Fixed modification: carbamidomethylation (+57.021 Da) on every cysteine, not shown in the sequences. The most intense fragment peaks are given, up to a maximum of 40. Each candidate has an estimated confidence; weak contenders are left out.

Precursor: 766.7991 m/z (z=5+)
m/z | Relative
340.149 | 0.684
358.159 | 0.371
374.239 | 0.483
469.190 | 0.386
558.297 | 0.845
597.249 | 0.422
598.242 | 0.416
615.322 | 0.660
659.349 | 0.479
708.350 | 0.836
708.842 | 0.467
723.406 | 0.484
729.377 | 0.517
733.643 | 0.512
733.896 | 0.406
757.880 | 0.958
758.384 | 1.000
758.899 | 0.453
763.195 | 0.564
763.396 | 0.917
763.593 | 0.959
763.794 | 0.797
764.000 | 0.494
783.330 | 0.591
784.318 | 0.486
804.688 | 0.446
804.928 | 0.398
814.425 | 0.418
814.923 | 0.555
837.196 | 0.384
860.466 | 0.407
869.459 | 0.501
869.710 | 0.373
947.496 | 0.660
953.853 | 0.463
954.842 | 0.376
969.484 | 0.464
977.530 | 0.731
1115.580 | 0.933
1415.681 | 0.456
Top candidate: [Carbamyl]-QEVEEWVASGNKRPHLSVILVGENPASHSYVLNK
ID confidence: medium, 75%
Lower-ranked matches: QEVEEWVASGNK[Carbamyl]RPHLSVILVGENPASHSYVLNK (very low, 15%)
Same sequence; the site is what is uncertain.
Species: Homo sapiens | Neutral mass: 3828.959 Da
Assignments (best match): 340.149 int EVE-H2O, 358.159 int EVE, 374.239 y3+, 558.297 y10++, 615.322 y11++, 708.350 y13++, 723.406 y6+, 757.880 y14++, 758.384 y14++ M+1, 763.195 precursor-H2O^5, 763.396 precursor-NH3^5, 763.593 precursor-NH3^5 M+1, 763.794 precursor-NH3^5 M+2, 764.000 precursor-NH3^5 M+3, 814.425 y15++, 814.923 y15++ M+1, 860.466 y7+, 947.496 y8+, 1115.580 y10+, 1415.681 y13+

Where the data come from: The sample was sourced from Homo sapiens. Sample details: strain: LoVo. Digested with trypsin. Precursors were fragmented using HCD.